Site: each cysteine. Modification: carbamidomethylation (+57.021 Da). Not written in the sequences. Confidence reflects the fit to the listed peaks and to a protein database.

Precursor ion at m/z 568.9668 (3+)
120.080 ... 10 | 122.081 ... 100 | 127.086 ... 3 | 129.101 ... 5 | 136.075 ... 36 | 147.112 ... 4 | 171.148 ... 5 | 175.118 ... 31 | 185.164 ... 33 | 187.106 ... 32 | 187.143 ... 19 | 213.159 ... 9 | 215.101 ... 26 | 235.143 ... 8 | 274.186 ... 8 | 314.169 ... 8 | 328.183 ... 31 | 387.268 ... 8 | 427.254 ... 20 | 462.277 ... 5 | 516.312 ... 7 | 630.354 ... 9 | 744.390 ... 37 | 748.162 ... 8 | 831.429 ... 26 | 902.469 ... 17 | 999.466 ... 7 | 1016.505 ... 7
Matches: {"VLDVVYNASNNELVR": "firm"}
Mods: none; Molecular formula: C74H121N21O25; Theoretical neutral mass: 1703.8842 Da; Precursor mass error: -3.3 ppm; Explained intensity: 67%; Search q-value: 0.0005; Precursor neutral mass: 1703.879 Da
Annotated peaks: imm. Y at 136.08; y1 at 175.12; a2 at 185.16; DV-CO internal at 187.11; b2 at 213.16; DV internal at 215.10; y2 at 274.19; DVV internal at 314.17; b3 at 328.18; y3 at 387.27; b4 at 427.25; y4 at 516.31; y5 at 630.35; y6 at 744.39; y7 at 831.43; y8 at 902.47; y9 at 1016.51

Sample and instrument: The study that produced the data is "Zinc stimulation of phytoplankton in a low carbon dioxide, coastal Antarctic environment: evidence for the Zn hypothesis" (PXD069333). Recorded for this sample: organism: marine phytoplankton community (marine metagenome); material: seawater particulate biomass on GFF filter; setting: coastal Antarctic surface ocean, shipboard incubation; treatment: iron + zinc. Proteins were cut into peptides with trypsin. MS/MS acquired on Orbitrap Fusion.